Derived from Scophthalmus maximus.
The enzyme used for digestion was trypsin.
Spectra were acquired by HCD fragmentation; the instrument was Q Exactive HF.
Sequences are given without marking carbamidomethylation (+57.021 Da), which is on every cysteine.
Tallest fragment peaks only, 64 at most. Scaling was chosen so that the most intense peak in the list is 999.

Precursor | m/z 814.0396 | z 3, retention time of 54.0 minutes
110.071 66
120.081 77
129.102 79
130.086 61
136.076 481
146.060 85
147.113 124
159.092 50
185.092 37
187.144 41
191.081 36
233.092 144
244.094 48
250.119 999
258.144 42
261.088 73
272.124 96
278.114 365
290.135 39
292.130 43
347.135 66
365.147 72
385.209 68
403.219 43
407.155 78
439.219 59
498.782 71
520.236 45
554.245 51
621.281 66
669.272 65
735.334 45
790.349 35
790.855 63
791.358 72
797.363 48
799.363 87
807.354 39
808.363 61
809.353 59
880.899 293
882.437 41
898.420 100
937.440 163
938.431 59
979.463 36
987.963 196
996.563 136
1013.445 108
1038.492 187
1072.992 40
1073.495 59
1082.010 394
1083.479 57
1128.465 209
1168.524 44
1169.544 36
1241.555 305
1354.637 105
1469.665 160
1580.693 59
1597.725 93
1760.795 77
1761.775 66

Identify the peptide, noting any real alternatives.
NYSTTLYQDILDDTKDDYEK
Conf.: 99%

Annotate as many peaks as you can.
m/z 147.11: y1
m/z 439.22: y3
m/z 554.25: y4
m/z 669.27: y5
m/z 797.36: y6
m/z 898.42: y7
m/z 1013.45: y8
m/z 1128.47: y9
m/z 1241.56: y10
m/z 621.28: y10++
m/z 1354.64: y11
m/z 1469.67: y12
m/z 735.33: y12++
m/z 1597.73: y13
m/z 799.36: y13++
m/z 1760.80: y14
m/z 880.90: y14++
m/z 937.44: y15++
m/z 987.96: y16++
m/z 1038.49: y17++
m/z 1082.01: y18++
m/z 278.11: b2
m/z 365.15: b3
m/z 129.10: y1-H2O
m/z 130.09: y1-NH3
m/z 258.14: y2-H2O
m/z 1580.69: y13-NH3
m/z 790.86: y13-NH3++
m/z 979.46: y16-NH3++
m/z 1072.99: y18-H2O++
m/z 1073.50: y18-NH3++
m/z 261.09: b2-NH3
m/z 347.14: b3-H2O
m/z 250.12: a2
m/z 808.36: precursor-NH3+++
m/z 244.09: int(QD)
m/z 272.12: int(STT-H2O)
m/z 290.14: int(STT)
m/z 292.13: int(YQ)
m/z 403.22: int(STTL)
m/z 407.16: int(YQD)
m/z 136.08: imm Y
m/z 791.36: y13-NH3++ M+1

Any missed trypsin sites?
Cleavage did not occur after K15; the total is 1.

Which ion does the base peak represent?
mz=250.119; ion=a2; description=the first 2 residues (NY), charge 1+, minus CO

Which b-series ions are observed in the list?
b2 and b3.